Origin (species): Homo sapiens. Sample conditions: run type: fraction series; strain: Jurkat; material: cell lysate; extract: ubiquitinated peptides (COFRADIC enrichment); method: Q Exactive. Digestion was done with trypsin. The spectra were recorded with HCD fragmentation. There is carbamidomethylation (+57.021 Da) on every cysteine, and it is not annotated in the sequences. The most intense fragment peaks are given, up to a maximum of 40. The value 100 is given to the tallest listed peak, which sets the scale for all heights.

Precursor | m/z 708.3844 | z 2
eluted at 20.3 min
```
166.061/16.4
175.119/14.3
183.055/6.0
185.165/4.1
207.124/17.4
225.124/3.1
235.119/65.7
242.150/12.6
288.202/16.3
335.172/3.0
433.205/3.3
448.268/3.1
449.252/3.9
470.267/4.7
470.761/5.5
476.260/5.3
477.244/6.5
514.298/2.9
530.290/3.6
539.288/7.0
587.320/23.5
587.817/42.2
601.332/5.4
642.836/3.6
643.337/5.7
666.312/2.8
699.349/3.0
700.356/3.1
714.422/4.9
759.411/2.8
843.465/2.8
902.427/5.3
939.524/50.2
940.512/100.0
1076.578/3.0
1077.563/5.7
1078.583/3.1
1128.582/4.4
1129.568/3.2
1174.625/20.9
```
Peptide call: LQPHPQ[+0.9840]LSPEIR - 0.99
Modifications: deamidation on Q6 | Chemical formula: C63H102N18O19 | Matched intensity: 72% | Bond coverage: 9 of 11 | From protein: Bystin (BYSL, Q13895) | Location: 407-418 | Species: Homo sapiens | Neutral mass: 1414.754 Da | Residues whose order the peaks leave open: L1-Q2, P9-E10
Interpreted peaks:
- y1, 175.119
- y2, 288.202
- y4, 514.298
- y5, 601.332
- y6, 714.422
- y7, 843.465
- y8, 940.512
- y8 2+, 470.761
- y9, 1077.563
- y9 2+, 539.288
- y10, 1174.625
- y10 2+, 587.817
- b2, 242.150
- b4, 476.260
- b10, 1128.582
- y9-H2O 2+, 530.290
- y11-H2O 2+, 642.836
- y11-NH3 2+, 643.337
- b2-NH3, 225.124
- a4, 448.268
- int(PH-CO), 207.124
- int(PH), 235.119
- int(HPQ[+0.9840]L), 477.244